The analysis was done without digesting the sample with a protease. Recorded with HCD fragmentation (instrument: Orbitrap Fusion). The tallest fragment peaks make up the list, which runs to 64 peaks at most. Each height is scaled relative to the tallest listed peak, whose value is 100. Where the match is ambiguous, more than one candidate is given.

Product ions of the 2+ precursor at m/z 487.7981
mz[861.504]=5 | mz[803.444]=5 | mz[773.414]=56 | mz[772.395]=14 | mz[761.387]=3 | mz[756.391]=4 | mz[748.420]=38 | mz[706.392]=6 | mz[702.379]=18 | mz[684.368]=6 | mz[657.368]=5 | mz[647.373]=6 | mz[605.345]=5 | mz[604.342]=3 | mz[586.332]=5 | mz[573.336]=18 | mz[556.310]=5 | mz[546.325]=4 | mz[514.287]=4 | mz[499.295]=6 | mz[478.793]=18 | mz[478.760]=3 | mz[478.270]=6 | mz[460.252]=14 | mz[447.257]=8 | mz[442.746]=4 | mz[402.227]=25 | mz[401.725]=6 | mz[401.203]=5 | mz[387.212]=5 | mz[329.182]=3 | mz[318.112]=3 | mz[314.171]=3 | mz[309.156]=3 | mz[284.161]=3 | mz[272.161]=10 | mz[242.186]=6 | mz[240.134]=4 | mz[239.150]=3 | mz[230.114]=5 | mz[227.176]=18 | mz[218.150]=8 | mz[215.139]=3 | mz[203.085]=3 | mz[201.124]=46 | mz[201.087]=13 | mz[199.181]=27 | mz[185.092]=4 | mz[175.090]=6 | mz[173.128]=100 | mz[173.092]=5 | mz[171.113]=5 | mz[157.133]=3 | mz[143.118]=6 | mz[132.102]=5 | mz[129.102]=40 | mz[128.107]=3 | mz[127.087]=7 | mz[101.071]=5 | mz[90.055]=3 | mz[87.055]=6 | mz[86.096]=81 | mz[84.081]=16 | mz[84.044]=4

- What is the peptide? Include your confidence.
  ILTTVTQKA
Estimated confidence: 99%

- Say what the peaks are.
  84.044 is imm Q-NH3, 84.081 is imm K-NH3, 86.096 is imm L/I, 90.055 is y1, 101.071 is imm Q, 199.181 is a2, 201.124 is y2-NH3, 218.150 is y2, 227.176 is b2, 329.182 is y3-NH3, 447.257 is y4, 478.793 is prec-H2O++, 546.325 is y5, 647.373 is y6, 748.420 is y7, 861.504 is y8

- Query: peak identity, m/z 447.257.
  m/z 447.257 is y4: the last 4 residues (TQKA), charge 1+.